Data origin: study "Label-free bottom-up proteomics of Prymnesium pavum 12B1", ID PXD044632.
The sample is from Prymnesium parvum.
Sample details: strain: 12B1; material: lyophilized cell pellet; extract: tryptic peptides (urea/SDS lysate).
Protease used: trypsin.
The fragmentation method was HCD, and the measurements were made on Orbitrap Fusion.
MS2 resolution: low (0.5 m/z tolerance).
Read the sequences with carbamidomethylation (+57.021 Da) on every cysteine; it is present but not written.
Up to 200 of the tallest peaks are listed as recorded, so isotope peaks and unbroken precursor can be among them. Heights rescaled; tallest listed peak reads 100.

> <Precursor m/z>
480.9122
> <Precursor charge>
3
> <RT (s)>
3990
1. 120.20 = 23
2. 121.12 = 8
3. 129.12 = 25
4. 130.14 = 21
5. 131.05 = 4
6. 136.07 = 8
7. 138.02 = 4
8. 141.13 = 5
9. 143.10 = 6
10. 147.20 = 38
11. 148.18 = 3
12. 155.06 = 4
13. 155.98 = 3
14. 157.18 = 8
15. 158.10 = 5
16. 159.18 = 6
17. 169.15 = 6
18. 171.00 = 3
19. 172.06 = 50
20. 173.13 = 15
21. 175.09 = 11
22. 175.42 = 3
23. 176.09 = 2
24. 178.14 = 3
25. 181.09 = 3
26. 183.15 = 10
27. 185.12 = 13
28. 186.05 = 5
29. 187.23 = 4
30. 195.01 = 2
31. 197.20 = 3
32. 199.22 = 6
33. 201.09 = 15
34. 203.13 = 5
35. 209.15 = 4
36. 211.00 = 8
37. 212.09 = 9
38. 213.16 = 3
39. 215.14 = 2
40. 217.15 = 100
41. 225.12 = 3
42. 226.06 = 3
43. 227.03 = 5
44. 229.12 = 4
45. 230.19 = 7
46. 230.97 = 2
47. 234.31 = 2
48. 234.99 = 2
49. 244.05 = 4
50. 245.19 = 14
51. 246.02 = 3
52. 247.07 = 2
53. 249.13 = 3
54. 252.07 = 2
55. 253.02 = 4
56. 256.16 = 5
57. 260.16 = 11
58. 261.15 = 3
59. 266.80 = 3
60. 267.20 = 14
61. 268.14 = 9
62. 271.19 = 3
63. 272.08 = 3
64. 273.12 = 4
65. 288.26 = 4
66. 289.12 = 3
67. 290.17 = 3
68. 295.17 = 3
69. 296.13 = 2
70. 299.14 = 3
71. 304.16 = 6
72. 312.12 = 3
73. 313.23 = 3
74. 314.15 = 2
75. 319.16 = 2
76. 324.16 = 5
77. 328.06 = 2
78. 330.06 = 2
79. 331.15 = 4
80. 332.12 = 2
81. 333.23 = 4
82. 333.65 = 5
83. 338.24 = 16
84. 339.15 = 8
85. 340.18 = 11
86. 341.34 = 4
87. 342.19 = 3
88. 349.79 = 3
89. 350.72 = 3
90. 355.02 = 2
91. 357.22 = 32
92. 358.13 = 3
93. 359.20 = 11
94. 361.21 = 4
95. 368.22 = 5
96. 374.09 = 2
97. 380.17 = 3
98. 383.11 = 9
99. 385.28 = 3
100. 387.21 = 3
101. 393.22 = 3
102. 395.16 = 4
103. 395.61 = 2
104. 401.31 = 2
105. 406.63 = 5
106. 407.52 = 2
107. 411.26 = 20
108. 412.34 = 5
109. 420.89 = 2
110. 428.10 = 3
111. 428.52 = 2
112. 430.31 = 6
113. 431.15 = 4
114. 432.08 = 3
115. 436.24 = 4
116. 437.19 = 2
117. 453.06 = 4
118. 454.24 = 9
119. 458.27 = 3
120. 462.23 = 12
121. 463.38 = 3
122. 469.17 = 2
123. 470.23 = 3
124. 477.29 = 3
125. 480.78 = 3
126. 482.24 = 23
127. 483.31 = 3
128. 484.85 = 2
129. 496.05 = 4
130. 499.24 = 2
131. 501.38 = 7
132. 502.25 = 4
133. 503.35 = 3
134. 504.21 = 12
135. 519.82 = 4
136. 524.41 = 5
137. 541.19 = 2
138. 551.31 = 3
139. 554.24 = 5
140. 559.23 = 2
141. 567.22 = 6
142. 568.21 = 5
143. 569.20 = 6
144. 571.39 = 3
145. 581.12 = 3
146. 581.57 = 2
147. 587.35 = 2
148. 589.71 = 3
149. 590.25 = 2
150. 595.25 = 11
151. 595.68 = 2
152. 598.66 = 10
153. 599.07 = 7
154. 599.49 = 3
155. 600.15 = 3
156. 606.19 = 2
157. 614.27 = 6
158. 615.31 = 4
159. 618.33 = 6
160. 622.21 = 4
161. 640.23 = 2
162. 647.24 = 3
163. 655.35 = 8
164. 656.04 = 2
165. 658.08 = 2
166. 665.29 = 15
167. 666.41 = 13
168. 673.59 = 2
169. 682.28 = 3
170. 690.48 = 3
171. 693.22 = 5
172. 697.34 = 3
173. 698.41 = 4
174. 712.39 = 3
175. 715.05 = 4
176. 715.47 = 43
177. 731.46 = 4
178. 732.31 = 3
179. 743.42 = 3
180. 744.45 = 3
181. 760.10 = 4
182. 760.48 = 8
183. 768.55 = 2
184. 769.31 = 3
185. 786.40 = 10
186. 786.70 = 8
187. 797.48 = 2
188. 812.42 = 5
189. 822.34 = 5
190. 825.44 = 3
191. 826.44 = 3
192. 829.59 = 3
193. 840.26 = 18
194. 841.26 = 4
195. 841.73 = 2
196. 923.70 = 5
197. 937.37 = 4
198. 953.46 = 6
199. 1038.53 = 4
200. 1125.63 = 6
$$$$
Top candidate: MLASDHAPNFPLK, 99%
Calculated monoisotopic mass: 1439.7231 Da | Intensity explained: 29% | Bond coverage: 11 of 12 | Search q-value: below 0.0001 | Order taken from the database: M1-L2
Assigned peaks: [(147.20, "y1"), (260.16, "y2"), (357.22, "y3"), (504.21, "y4"), (618.33, "y5"), (715.47, "y6"), (786.40, "y7"), (462.23, "y8++"), (1038.53, "y9"), (1125.63, "y10"), (598.66, "y11++"), (245.19, "b2"), (129.12, "y1-H2O"), (340.18, "y3-NH3"), (217.15, "a2"), (655.35, "b6 or y12++"), (120.20, "imm F")]